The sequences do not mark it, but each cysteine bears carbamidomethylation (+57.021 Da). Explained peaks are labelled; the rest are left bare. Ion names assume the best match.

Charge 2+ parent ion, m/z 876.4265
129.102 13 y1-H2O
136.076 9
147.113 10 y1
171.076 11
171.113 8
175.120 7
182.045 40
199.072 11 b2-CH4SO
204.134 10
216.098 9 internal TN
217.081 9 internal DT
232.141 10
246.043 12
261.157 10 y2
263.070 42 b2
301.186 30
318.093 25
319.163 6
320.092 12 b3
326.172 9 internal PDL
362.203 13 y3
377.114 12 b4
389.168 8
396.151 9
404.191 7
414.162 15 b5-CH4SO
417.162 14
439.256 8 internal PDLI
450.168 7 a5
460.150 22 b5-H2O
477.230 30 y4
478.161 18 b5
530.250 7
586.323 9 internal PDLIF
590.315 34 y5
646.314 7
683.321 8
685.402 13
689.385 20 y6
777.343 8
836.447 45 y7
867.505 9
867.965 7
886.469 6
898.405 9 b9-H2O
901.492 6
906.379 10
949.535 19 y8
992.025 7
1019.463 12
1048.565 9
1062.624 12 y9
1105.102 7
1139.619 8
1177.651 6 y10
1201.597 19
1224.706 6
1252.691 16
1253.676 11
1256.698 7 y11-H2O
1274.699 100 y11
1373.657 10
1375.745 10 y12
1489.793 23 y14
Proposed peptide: DM(ox)GGTPDLIFVIDTNK (confidence 99%)
Modifications: oxidation on M2
Formula: C76H122N18O27S
Theoretical neutral mass: 1750.8448 Da
Precursor error: -3.6 ppm
Explained intensity: 58%
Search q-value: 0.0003
Measured neutral mass: 1750.838 Da
Order not fixed by the main ion series: D1-M2

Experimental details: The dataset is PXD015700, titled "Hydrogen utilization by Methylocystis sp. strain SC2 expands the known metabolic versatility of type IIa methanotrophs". This sample is of Methylocystis hydrogenophila origin. Experimental condition: strain: SC2; material: cells. The peptides result from digestion with trypsin. These spectra were measured on Q Exactive.